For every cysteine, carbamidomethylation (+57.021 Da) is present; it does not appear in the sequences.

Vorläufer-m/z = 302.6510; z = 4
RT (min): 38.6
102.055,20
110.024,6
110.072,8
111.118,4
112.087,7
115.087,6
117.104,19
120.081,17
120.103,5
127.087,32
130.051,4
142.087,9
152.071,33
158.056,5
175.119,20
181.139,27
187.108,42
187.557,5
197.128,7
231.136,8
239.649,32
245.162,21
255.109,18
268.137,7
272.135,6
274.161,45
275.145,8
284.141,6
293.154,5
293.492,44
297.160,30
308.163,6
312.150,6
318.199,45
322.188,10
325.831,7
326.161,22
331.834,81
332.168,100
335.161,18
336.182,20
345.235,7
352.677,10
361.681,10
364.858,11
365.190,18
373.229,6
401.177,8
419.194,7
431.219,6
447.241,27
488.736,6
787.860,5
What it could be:
- DVDREDRFR [firm]
Mods: none; Molecular formula: C49H78N18O18; Calculated monoisotopic mass: 1206.5741 Da; Backbone bonds with an ion: 8 of 8; Order not fixed by the main ion series: none
Ions assigned:
175.119  y1 +R
322.188  y2 +F
239.649  y3++ +R
297.160  y4++ +D
361.681  y5++ +E
293.492  y6+++ +R
331.834  y7+++ +D
364.858  y8+++ +V
231.136  y3-NH3++
352.677  y5-H2O++
431.219  y6-NH3++
488.736  y7-NH3++
187.108  a2
401.177  DRE internal
102.055  immonium E
112.087  immonium R-NH3
120.081  immonium F
332.168  y7+++ isotope

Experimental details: Sample species: Homo sapiens. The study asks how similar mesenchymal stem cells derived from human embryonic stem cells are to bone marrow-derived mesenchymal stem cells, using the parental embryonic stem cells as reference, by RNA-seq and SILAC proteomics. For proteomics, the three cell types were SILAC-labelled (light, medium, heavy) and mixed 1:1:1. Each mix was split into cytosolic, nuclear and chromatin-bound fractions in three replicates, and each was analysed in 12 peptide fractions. Recorded for this sample: material: cultured cells; method: SILAC triplex (light, medium, heavy), Q Exactive HCD DDA; mixed cell types: embryonic stem cells, embryonic stem cell-derived MSC, bone marrow-derived MSC; extract: nuclear protein fraction; fraction: 2. Digestion protease: trypsin. Spectra were acquired by HCD fragmentation.